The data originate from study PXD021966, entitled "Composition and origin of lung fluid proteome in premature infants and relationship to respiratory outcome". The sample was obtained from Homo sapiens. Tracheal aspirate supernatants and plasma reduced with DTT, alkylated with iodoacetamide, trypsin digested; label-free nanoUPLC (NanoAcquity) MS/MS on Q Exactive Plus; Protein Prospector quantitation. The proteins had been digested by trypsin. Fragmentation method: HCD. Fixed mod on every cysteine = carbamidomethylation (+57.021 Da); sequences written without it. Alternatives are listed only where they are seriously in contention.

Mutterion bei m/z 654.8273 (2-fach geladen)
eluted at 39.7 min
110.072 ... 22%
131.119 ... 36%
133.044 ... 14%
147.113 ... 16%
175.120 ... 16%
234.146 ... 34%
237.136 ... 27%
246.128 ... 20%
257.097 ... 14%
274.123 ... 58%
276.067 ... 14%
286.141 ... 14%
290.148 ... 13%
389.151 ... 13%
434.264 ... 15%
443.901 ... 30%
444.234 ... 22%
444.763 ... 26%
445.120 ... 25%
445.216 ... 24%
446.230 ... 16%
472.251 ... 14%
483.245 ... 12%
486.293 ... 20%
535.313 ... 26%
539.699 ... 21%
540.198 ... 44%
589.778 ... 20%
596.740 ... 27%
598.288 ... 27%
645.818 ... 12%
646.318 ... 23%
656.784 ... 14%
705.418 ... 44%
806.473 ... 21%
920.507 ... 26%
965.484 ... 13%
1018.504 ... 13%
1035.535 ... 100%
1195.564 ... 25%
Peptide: ICDNTGITTVSK 99%
Modified residues: only the fixed ones; Chemical formula: C53H93N15O21S; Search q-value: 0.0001; Protein: Myeloperoxidase (MPO, P05164); Residues: 703-714; Organism: Homo sapiens
Assignments:
1035.535  y10
274.123  b2
705.418  y7
234.146  y2
598.288  y11 2+
920.507  y9
535.313  y5
1195.564  y11
646.318  prec-NH3 2+
806.473  y8
589.778  y11-NH3 2+
246.128  a2
147.113  y1
434.264  y4
276.067  int. CD
133.044  C(cam) immonium
389.151  b3
1018.504  y10-NH3
645.818  prec-H2O 2+